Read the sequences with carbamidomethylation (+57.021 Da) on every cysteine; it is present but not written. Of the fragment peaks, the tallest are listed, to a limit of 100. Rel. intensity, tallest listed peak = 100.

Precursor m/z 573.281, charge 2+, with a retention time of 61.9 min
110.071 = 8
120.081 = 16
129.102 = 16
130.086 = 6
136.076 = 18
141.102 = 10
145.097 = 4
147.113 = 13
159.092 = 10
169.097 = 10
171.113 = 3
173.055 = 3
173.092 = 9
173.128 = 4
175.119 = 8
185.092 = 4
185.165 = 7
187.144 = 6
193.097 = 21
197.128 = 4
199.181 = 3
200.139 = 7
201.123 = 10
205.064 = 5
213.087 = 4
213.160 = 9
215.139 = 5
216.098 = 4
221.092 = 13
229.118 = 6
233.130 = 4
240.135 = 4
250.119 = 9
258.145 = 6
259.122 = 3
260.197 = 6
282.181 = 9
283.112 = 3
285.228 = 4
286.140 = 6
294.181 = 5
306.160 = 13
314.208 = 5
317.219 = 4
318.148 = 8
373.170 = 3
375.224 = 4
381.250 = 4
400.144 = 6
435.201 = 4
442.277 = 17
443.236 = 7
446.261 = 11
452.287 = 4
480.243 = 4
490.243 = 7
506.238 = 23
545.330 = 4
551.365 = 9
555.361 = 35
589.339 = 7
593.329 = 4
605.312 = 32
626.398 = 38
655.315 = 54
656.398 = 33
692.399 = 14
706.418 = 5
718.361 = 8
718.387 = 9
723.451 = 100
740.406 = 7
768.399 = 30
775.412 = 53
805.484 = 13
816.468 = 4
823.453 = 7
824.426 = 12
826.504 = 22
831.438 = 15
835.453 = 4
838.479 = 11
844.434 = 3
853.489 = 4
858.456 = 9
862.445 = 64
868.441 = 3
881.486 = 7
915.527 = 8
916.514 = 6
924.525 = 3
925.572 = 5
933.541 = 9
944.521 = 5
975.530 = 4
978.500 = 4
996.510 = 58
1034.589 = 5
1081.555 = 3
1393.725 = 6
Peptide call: M[Oxidation]YELLGEFK
Match confidence: highly likely, 90%
Mods: oxidation on M1; Elemental formula: C53H80N10O16S; Monoisotopic mass: 1144.5474 Da; Share of listed intensity explained: 8%; Bonds covered: 6 of 8; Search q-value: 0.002; Measured neutral mass: 1144.547 Da
What each peak is: {"120.081": "imm(F)", "129.102": "y1-H2O", "130.086": "y1-NH3", "136.076": "imm(Y)", "147.113": "y1", "283.112": "a2", "294.181": "y2", "480.243": "y4", "593.329": "y5", "706.418": "y6", "835.453": "y7"}

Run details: Proteins were cut into peptides with trypsin. Run on Orbitrap Exploris 480.